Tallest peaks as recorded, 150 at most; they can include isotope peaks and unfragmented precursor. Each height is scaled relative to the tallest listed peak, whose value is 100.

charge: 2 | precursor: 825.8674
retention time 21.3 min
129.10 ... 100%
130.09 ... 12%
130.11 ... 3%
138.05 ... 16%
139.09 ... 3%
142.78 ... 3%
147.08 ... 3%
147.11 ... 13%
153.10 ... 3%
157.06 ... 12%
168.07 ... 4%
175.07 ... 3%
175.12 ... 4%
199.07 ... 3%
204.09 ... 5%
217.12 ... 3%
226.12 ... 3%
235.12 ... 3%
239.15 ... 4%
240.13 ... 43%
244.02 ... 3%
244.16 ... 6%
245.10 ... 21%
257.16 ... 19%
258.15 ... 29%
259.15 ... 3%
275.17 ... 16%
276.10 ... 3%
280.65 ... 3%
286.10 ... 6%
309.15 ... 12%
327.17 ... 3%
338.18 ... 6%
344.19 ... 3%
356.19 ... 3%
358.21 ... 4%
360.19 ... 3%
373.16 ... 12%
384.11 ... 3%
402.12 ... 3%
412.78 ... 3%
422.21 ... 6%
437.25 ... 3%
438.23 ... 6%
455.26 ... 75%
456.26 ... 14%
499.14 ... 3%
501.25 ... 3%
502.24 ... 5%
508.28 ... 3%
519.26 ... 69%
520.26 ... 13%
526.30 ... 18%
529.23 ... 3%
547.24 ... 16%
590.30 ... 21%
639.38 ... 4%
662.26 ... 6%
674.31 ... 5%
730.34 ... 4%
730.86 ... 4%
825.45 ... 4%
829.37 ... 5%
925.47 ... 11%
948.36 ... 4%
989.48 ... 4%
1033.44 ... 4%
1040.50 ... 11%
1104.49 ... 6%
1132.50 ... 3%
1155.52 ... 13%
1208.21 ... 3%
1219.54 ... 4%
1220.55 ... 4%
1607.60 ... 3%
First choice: SSEKDDGNDIAPM(+15.99)QK - 0.99
Theoretical neutral mass: 1649.7203 Da
Backbone bonds with an ion: 11 of 14
Protein match: TldD/PmbA family protein (TDE_1292, Q73N63)
Protein positions: 91-105
Protein's organism: Treponema denticola
Neutral mass: 1649.720 Da
Assigned peaks: y1-H2O = 129.10 | y1-NH3 = 130.09 | y1-H2O isotope = 130.11 | a2 = 147.08 | y1 = 147.11 | b2-H2O = 157.06 | b2 = 175.07 | y2-H2O = 257.16 | y2-NH3 = 258.15 | y2-NH3 isotope = 259.15 | y2 = 275.17 | b3-H2O = 286.10 | y3-CH4SO = 358.21 | internal-PM(+15.99)Q = 373.16 | internal-DDGN = 402.12 | y3 = 422.21 | y4-CH4SO = 455.26 | y4-CH4SO isotope = 456.26 | y4-H2O = 501.25 | y4-NH3 = 502.24 | y4 = 519.26 | y4 isotope = 520.26 | y5-CH4SO = 526.30 | b5-H2O = 529.23 | b5 = 547.24 | y5 = 590.30 | y6-CH4SO = 639.38 | b6 = 662.26 | y12++ = 674.31 | y9-CH4SO = 925.47 | b9 = 948.36 | y9 = 989.48 | y10-CH4SO = 1040.50 | y10 = 1104.49 | b11 = 1132.50 | y11-CH4SO = 1155.52 | y11 = 1219.54

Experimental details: Sample origin: Treponema denticola ATCC 35405. The sample: strain: ATCC 35405. Digestion enzyme: trypsin. The fragmentation method was HCD, and the measurements were made on Q Exactive.